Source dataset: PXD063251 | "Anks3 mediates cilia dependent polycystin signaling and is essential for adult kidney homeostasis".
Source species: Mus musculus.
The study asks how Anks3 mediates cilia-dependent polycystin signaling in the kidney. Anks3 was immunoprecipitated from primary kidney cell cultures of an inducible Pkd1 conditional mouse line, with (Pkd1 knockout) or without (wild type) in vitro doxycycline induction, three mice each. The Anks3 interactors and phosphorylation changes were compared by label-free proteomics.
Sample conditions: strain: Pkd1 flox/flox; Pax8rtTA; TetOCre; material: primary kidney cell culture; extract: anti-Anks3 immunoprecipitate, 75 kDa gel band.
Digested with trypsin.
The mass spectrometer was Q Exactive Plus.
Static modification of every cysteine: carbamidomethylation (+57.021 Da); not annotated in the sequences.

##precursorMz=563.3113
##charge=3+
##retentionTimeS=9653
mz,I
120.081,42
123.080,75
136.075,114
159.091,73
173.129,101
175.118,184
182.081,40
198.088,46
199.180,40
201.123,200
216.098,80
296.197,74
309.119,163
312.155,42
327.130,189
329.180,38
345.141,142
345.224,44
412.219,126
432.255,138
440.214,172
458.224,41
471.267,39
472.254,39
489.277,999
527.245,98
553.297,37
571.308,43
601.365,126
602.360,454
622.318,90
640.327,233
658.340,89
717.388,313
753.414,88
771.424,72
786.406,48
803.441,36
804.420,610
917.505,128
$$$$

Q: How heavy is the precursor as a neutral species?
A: 1686.912 Da, from (m/z − 1.00728) × 3.

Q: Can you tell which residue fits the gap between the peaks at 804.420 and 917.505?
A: The gap comes to 113.085. The residue that fits is leucine or isoleucine (L/I), residue mass 113.084.

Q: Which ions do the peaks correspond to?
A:
- 173.129: internal LS-CO
- 175.118: y1
- 198.088: internal SQ-H2O
- 201.123: internal LS
- 216.098: internal SQ
- 327.130: b3-H2O
- 329.180: internal SQI
- 345.141: b3
- 345.224: y3
- 432.255: y4
- 440.214: b4-H2O
- 458.224: b4
- 471.267: y5-H2O
- 472.254: y5-NH3
- 489.277: y5
- 553.297: b5-H2O
- 571.308: b5
- 602.360: y6
- 640.327: b6-H2O
- 658.340: b6
- 717.388: y7
- 753.414: b7-H2O
- 771.424: b7
- 786.406: y8-H2O
- 804.420: y8
- 917.505: y9

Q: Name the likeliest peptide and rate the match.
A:
1. ESQILSLLSDIGSGIR - firm, 99%

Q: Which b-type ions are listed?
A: b3, b4, b5, b6 and b7.